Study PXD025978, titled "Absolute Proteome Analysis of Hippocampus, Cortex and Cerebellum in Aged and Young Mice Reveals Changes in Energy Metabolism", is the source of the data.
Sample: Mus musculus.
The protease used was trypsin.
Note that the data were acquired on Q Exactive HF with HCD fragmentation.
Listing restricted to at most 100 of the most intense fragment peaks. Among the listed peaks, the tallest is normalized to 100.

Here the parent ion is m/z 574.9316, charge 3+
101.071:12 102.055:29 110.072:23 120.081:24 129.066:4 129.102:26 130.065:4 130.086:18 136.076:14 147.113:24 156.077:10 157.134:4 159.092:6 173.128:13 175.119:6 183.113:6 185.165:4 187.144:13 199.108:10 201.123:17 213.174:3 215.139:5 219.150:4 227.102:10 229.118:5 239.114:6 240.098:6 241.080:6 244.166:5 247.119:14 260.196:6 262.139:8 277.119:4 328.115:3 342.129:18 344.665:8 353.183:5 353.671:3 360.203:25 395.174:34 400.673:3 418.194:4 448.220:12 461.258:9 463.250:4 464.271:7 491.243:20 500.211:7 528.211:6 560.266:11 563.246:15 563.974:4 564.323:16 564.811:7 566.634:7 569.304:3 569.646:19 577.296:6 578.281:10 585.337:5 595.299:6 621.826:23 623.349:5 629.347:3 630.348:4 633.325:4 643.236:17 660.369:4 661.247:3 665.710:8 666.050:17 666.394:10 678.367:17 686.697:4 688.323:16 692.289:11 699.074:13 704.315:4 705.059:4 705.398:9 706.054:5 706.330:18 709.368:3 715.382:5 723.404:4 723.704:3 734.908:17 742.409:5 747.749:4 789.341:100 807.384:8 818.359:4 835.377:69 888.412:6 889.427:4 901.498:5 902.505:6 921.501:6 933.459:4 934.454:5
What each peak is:
175.119  y1+
706.330  y6+
353.671  y6++
835.377  y7+
418.194  y7++
934.454  y8+
789.341  b7+
888.412  b8+
688.323  y6-H2O+
344.665  y6-H2O++
818.359  y7-NH3+
215.139  a2+
101.071  Imm-Q
102.055  Imm-E
Candidates, best first:
  LENTMEAVENSMAQR (probable)
Chemical formula: C68H115N21O27S2
Calculated mass: 1721.7713 Da
Error: +1.0 ppm
Cleavages seen: 4 of 14
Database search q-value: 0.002
Measured neutral mass: 1721.773 Da
Order not fixed by the main ion series: L1-A7, N10-Q14